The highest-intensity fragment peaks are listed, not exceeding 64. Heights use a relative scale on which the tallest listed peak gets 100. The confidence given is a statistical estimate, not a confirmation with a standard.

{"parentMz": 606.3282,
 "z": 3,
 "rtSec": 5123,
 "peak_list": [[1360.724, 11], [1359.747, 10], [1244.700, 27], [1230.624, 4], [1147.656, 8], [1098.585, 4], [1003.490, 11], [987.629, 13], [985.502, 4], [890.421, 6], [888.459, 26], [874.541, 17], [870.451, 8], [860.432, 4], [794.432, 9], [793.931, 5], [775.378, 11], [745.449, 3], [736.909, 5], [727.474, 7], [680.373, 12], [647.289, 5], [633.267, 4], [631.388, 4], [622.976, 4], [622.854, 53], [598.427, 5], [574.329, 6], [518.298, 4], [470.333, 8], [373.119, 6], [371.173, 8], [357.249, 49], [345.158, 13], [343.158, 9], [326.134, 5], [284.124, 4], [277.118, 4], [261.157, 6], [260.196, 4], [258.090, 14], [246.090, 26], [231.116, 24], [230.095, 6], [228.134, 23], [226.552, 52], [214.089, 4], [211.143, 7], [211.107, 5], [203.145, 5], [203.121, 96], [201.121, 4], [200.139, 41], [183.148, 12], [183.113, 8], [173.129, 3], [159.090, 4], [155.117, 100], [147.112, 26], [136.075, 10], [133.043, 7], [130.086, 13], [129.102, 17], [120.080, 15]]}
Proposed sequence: VMNIDPC[Carbamidomethyl]LFEKIPIK
Match confidence: 0.99
Calculated monoisotopic mass: 1815.9627 Da; Precursor error: +0.0 ppm; Explained intensity: 68%; Cleavages seen: 13 of 14; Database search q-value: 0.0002; From protein: DUF4438 domain-containing protein (CBS1_09880, A0AAE5XDD6); Protein positions: 158-172; Organism: Fervidobacterium changbaicum; Neutral mass: 1815.963 Da; Order taken from the database: V1-M2
Labelled peaks: imm. F 120.08, y1-H2O 129.10, y1-NH3 130.09, imm. C(cam) 133.04, y1 147.11, internal-IP-CO 183.15, internal-NI-CO 200.14, a2 203.12, internal-IP 211.14, internal-NI 228.13, internal-PC[Carbamidomethyl]-CO 230.10, b2 231.12, internal-MN 246.09, internal-PC[Carbamidomethyl] 258.09, y2 260.20, internal-LF 261.16, internal-FE 277.12, internal-NID 343.16, b3 345.16, y3 357.25, internal-PC[Carbamidomethyl]L 371.17, internal-DPC[Carbamidomethyl] 373.12, y4 470.33, internal-LFEK 518.30, y9++ 574.33, y5 598.43, y10++ 622.85, internal-PC[Carbamidomethyl]LFE 647.29, y11++ 680.37, y6 727.47, y12++ 736.91, internal-PC[Carbamidomethyl]LFEK 775.38, y13++ 793.93, y13++ isotope 794.43, y7 874.54, y8 987.63, y9 1147.66, y10 1244.70, y11 1359.75

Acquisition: Material from Fervidobacterium changbaicum was analysed. Proteolysis was carried out with trypsin. Spectra from Orbitrap Exploris 480.